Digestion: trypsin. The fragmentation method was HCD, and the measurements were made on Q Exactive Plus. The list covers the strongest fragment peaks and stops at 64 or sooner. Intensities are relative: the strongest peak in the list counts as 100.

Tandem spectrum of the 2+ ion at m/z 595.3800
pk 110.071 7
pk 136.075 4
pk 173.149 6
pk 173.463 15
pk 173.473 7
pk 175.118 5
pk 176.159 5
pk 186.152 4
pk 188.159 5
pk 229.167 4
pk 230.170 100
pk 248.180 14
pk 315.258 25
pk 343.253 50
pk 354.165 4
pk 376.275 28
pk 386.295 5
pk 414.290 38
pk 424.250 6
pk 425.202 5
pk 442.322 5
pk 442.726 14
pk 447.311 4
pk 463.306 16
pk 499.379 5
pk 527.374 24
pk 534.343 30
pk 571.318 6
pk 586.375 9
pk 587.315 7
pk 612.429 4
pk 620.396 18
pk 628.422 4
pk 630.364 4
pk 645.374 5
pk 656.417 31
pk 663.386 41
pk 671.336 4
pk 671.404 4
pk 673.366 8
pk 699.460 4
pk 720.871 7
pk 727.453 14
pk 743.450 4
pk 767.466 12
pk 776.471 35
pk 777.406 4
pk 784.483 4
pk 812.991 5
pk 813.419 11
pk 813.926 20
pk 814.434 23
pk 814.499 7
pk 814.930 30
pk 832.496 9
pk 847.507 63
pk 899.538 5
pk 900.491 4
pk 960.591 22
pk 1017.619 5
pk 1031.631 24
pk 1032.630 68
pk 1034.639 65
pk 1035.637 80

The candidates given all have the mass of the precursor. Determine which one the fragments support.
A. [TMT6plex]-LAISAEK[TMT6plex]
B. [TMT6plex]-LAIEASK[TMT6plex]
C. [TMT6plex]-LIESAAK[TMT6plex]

[TMT6plex]-LAIEASK[TMT6plex] (B). b and y ions matched: 9 for A, 11 for B and 7 for C.

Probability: 0.99
Peaks accounted for:
m/z 230.170: cleaved tag
m/z 315.258: a1
m/z 343.253: b1
m/z 376.275: y1
m/z 386.295: a2
m/z 414.290: b2
m/z 463.306: y2
m/z 499.379: a3
m/z 527.374: b3
m/z 534.343: y3
m/z 586.375: prec-H2O^2
m/z 628.422: a4
m/z 645.374: y4-H2O
m/z 656.417: b4
m/z 663.386: y4
m/z 699.460: a5
m/z 727.453: b5
m/z 776.471: y5
m/z 847.507: y6